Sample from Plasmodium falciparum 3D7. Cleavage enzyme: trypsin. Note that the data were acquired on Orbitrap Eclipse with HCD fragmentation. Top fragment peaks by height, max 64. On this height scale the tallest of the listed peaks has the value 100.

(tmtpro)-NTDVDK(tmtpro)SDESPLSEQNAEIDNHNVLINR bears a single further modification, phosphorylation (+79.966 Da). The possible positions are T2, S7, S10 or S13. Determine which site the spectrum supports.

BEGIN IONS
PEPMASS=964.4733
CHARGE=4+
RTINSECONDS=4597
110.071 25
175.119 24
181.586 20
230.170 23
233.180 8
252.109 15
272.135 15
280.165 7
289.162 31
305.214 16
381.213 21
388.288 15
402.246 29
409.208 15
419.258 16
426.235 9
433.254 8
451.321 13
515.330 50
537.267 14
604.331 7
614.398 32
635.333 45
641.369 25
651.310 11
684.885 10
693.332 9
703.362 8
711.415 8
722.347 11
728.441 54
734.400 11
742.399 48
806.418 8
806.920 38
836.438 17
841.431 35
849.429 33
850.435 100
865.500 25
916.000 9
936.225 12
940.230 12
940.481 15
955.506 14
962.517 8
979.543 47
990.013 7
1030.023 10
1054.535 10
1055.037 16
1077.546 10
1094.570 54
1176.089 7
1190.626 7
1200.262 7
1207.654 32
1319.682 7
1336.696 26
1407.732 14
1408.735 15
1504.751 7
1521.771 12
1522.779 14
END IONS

The residue carrying it is S13: (tmtpro)-NTDVDK(tmtpro)SDESPLS(ph)EQNAEIDNHNVLINR. Localization to S13 is in line with b10^2+ at 850.435 and b12^2+ at 955.506; localization to S10 is not. For b8^2+ at 742.399, b9^2+ at 806.920 and b10^2+ at 850.435, S13 gives a match and placement on S7 gives none. S13 fits b3 at 635.333, b8^2+ at 742.399 and b10^2+ at 850.435; the alternative, T2, fails to.

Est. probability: 85%
Other candidates: (tmtpro)-NTDVDK(tmtpro)SDES(ph)PLSEQNAEIDNHNVLINR (confidence 10%)
Assigned peaks for the leading candidate: H immonium (110.071), y1 (175.119), internal NH (252.109), y2-NH3 (272.135), y2 (289.162), intact tag (305.214), y3 (402.246), b1 (419.258), y7^2+ (433.254), y4 (515.330), y10^2+ (604.331), y5 (614.398), b3 (635.333), b6^2+ (641.369), b7^2+ (684.885), y6-NH3 (711.415), y6 (728.441), b4 (734.400), b8^2+ (742.399), b9^2+ (806.920), b10-H2O^2+ (841.431), b5 (849.429), b10^2+ (850.435), y7 (865.500), b12^2+ (955.506), y8-NH3 (962.517), y8 (979.543), b13-H3PO4^2+ (990.013), b14-H3PO4^2+ (1054.535), b14-H3PO4^2+ isotope (1055.037), y9-NH3 (1077.546), y9 (1094.570), y10-NH3 (1190.626), y10 (1207.654), y11-NH3 (1319.682), y11 (1336.696), y12 (1407.732), y12 isotope (1408.735), y13-NH3 (1504.751), y13 (1521.771), y13 isotope (1522.779)